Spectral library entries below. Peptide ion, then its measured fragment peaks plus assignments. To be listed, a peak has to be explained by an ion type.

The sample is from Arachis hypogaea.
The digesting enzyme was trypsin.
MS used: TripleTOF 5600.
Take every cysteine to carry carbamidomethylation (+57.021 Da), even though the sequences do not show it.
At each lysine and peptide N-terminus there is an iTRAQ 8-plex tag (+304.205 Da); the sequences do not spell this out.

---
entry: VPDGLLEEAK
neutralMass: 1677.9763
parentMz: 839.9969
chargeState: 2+
mz_values: [376.282, 404.278, 451.318, 522.350, 616.369, 651.398, 786.471, 1063.622, 1275.708, 1678.983]
intensity_values: [8, 69, 10, 4, 3, 4, 4, 5, 32, 100]
ann: ["a1", "b1", "y1", "y2", "b3", "y3", "b5", "y7", "y9", "precursor"]
Confidence: 99%